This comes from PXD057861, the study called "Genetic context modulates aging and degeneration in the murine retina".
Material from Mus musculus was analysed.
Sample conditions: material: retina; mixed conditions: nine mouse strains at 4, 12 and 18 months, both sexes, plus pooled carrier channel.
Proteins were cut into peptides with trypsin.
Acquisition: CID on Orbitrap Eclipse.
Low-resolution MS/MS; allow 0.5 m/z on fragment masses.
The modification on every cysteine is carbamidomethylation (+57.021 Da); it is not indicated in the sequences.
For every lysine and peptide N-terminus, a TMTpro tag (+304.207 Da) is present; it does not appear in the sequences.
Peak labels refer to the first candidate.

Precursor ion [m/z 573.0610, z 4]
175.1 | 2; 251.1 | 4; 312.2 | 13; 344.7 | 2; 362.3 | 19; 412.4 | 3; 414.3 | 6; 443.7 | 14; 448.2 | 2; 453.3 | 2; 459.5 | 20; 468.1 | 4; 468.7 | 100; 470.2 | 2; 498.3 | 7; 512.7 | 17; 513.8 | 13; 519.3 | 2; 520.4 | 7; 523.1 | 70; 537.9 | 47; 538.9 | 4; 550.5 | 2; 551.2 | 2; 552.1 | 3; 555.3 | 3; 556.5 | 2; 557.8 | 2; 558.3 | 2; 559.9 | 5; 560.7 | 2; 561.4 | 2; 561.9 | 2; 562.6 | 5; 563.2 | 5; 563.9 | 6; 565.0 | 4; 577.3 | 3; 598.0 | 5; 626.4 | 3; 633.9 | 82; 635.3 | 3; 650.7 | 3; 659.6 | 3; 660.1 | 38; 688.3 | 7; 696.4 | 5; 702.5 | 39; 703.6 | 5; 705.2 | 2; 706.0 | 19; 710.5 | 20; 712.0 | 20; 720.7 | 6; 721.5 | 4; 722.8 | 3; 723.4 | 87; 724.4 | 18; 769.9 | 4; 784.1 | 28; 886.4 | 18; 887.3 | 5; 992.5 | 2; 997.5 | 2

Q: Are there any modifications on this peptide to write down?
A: Nope.

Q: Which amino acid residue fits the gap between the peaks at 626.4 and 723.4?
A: Between the peaks lies a gap of 97.0, matching proline (P), for which the residue mass is 97.1.

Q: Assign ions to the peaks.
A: 312.2 -> y2+, 498.3 -> y4+, 626.4 -> y5+, 723.4 -> y6+, 362.3 -> y6++, 886.4 -> y7+, 443.7 -> y7++, 702.5 -> b7++, 468.7 -> b7+++, 784.1 -> b8++, 523.1 -> b8+++, 660.1 -> b12+++, 706.0 -> b13+++, 512.7 -> y8++ or b4++, 724.4 -> y6+ 13C, 887.3 -> y7+ 13C

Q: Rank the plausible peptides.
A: SKAEELHYPQGEHR
Match confidence: very strong
Close rivals: none found

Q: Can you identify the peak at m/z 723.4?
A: That's y6+ at m/z 723.4, in other words the last 6 residues (PQGEHR), charge 1+.